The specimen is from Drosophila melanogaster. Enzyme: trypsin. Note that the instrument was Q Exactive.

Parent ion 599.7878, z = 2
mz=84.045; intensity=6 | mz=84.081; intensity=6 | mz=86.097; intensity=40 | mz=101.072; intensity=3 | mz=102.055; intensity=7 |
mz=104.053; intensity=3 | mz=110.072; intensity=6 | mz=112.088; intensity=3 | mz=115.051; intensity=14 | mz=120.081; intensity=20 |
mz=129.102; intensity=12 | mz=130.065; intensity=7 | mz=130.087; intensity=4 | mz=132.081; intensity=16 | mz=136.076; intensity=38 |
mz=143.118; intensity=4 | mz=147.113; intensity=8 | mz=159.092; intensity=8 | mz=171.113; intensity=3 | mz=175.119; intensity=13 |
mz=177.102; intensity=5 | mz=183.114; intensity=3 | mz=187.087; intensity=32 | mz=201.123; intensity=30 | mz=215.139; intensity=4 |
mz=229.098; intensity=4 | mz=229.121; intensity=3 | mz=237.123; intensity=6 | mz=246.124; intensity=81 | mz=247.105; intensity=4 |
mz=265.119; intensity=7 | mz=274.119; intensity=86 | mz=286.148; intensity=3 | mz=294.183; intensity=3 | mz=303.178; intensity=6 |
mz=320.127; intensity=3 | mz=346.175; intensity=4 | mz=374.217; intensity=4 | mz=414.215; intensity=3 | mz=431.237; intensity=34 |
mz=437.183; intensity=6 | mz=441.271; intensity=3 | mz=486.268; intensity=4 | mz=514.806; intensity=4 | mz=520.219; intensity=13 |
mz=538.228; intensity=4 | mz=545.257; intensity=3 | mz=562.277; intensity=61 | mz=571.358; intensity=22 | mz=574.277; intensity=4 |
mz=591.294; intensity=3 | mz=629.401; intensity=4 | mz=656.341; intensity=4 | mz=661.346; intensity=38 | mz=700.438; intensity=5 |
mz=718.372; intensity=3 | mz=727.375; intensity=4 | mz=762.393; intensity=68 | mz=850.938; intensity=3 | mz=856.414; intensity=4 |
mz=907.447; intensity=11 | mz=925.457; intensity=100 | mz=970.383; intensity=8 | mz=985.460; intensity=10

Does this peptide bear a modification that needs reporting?
None.

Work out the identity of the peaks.
175.119: y1 +R | 303.178: y3 +GA | 374.217: y4 +A | 431.237: y5 +G | 562.277: y6 +M | 661.346: y7 +V | 762.393: y8 +T | 925.457: y9 +Y | 274.119: b2 +SW | 437.183: b3 +Y | 538.228: b4 +T | 286.148: y3-NH3 | 414.215: y5-NH3 | 545.257: y6-NH3 | 907.447: y9-H2O | 520.219: b4-H2O | 246.124: a2 | 183.114: TV-H2O internal | 201.123: TV internal | 237.123: YT-CO internal | 265.119: YT internal | 104.053: Imm-M | 112.088: Imm-R-NH3 | 136.076: Imm-Y | 159.092: Imm-W

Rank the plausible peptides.
SWYTVMGAGAR - 99%